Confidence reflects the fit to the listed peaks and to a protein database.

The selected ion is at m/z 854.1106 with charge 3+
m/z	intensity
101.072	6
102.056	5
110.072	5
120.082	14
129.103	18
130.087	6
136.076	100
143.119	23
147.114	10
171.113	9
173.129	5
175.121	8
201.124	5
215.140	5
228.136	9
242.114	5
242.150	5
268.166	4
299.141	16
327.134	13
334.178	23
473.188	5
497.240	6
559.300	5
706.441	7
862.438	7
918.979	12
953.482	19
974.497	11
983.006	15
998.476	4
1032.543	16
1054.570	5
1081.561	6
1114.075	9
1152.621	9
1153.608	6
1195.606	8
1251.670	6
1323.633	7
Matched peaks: {"imm(Y)": 136.076, "b(3)": 334.178, "a(2)": 143.119, "y(8)": 953.482, "y(1)-H2O": 129.103, "y(18)++": 1032.543, "internal YY-CO": 299.141, "y(17)++": 983.006, "internal YY": 327.134, "y(16)++": 918.979, "y(17)-NH3++": 974.497, "y(1)": 147.114, "y(10)": 1152.621, "b(2)": 171.113, "internal VQ": 228.136, "y(19)++": 1114.075, "y(20)++": 1195.606, "y(15)++": 862.438, "y(1)-NH3": 130.087, "y(11)": 1251.670, "b(4)": 497.240, "imm(Q)": 101.072, "imm(E)": 102.056, "internal LS": 201.124, "internal LEDD": 473.188, "internal QL": 242.150, "internal LS-CO": 173.129}
First choice: GIYYVQLEDDIVAKPNYLSTMK, probability 99%
Elemental formula: C117H182N26O36S
Calculated mass: 2559.2931 Da
Error: +6.6 ppm

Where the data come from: Organism of origin: Homo sapiens. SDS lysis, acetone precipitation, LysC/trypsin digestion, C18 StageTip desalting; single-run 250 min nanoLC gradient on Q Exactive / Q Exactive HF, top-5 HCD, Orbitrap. Experimental condition: material: cell line; strain: TYKNU. Protein digestion was performed with trypsin. The peptide ions were fragmented by HCD.